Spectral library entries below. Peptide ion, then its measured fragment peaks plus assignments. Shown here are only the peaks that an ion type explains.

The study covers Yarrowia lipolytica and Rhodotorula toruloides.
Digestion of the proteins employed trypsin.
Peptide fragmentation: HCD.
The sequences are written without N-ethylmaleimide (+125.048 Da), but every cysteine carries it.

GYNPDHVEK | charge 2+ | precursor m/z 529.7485
110.070	12	imm. H
129.101	11	y1-H2O
130.085	7	y1-NH3
136.075	36	imm. Y
147.112	16	y1
193.096	84	a2
221.091	20	b2
350.147	8	int. PDH
362.684	23	y6++
375.222	9	y3
411.192	12	y7-NH3++
419.706	26	y7++
449.212	7	int. PDHV
512.281	17	y4
578.259	10	int. PDHVE
627.310	7	y5
706.351	11	y6-H2O
724.362	100	y6
821.383	7	y7-NH3
838.403	36	y7
Match probability: 99%

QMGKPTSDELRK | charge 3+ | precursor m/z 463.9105
129.101	16	y1-H2O
186.123	13	int. GK
242.093	2	b2-H2O
243.079	3	b2-NH3
264.168	6	y4-H2O++
273.173	4	y4++
401.166	2	int. PTSD
414.188	3	b8-H2O++
416.298	8	y3
421.223	2	y11+++
424.728	2	y7++
427.212	2	b4-H2O
457.906	100	parent-H2O+++
458.234	58	parent-NH3+++
473.253	35	y8++
537.302	2	y9++
545.340	8	y4
556.806	3	y10-H2O++
565.812	16	y10++
622.310	4	b11++
631.332	5	y11++
660.367	8	y5
747.399	12	y6
828.352	4	b8-NH3
848.443	6	y7
945.498	13	y8
Match probability: 99%

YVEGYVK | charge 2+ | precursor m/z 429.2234
129.102	7	y1-H2O
130.086	6	y1-NH3
136.075	100	imm. Y
147.112	13	y1
187.072	2	int. EG
228.170	2	y2-H2O
235.144	79	a2
246.181	11	y2
263.139	11	b2
286.141	2	int. VEG
332.124	2	int. EGY-H2O
350.135	17	int. EGY
409.243	3	y3
421.208	6	a4
449.203	7	b4
466.267	15	y4
577.298	16	y5-H2O
595.309	66	y5
694.377	31	y6
Match probability: 99%

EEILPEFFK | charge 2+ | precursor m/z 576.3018
120.080	12	imm. F
129.100	4	y1-H2O
147.113	5	y1
231.096	12	a2
241.081	10	b2-H2O
259.089	13	b2
354.164	19	b3-H2O
441.251	8	y3
570.290	6	y4
667.344	100	y5
780.425	25	y6
893.507	19	y7
Match probability: 99%

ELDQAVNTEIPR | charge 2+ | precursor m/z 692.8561
215.138	30	a2
244.092	18	int. DQ
272.171	79	y2
340.148	16	b3-H2O
357.174	12	int. LDQ
385.255	20	y3
468.206	16	b4-H2O
514.294	16	y4
539.245	31	b5-H2O
557.255	12	b5
615.344	19	y5
712.362	20	y6-NH3
729.388	100	y6
828.456	92	y7
899.493	67	y8
1010.516	12	y9-NH3
1027.552	27	y9
1142.581	51	y10
Match probability: 99%